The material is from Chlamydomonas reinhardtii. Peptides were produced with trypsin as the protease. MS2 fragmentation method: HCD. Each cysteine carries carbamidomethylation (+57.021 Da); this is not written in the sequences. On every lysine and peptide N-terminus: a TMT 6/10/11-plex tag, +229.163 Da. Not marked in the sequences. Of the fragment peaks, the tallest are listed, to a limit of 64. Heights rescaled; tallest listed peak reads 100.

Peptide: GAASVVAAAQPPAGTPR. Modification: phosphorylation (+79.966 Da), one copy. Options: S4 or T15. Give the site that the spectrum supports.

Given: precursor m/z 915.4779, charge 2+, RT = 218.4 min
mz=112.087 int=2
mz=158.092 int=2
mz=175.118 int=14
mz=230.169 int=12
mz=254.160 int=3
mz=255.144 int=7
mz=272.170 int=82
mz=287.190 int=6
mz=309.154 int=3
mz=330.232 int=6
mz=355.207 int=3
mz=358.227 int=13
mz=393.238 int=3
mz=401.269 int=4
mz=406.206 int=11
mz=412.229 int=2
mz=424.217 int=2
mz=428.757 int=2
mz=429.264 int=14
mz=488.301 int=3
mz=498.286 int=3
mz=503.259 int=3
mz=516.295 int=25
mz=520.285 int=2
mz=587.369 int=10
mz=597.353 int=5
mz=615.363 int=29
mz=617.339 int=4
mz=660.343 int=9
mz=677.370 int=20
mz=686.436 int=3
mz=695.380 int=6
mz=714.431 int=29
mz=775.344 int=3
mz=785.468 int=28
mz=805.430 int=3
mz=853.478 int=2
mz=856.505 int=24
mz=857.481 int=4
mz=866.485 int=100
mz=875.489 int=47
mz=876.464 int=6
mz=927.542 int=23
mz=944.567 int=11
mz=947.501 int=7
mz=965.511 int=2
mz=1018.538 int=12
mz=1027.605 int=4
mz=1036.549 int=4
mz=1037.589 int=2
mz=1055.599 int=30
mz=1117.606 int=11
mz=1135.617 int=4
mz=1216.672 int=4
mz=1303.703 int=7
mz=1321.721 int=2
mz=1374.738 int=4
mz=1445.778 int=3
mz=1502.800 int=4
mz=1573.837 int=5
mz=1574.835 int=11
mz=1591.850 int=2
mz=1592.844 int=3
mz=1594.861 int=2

With the modification at T15, the peptide reads GAASVVAAAQPPAGT[+79.9663]PR. Localization to T15 is in line with b(5) at 615.363, b(6) at 714.431 and b(10) at 1055.599; localization to S4 is not.

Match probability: 99%
Peak identities: y(1) = 175.12 | y(2) = 272.17 | y(7) = 775.34 | b(1) = 287.19 | b(2) = 358.23 | b(3) = 429.26 | b(4) = 516.30 | b(5) = 615.36 | b(6) = 714.43 | b(7) = 785.47 | b(8) = 856.51 | b(9) = 927.54 | b(10) = 1055.60 | y(1)-NH3 = 158.09 | y(2)-H2O = 254.16 | y(2)-NH3 = 255.14 | y(3)-H3PO4 = 355.21 | y(4)-H3PO4 = 412.23 | y(7)-H3PO4 = 677.37 | y(8)-H3PO4 = 805.43 | y(9)-H3PO4 = 876.46 | y(10)-H3PO4 = 947.50 | y(11)-H3PO4 = 1018.54 | y(12)-H3PO4 = 1117.61 | y(13)-H3PO4 = 1216.67 | y(15)-H3PO4 = 1374.74 | y(16)-H3PO4 = 1445.78 | b(4)-H2O = 498.29 | b(5)-H2O = 597.35 | b(10)-H2O = 1037.59 | b(11)-NH3 = 1135.62 | b(13)-NH3 = 1303.70 | a(2) = 330.23 | a(3) = 401.27 | a(4) = 488.30 | a(5) = 587.37 | a(6) = 686.44 | a(10) = 1027.61 | precursor-H3PO4^2 = 866.49 | R-NH3 immonium = 112.09 | tag ion = 230.17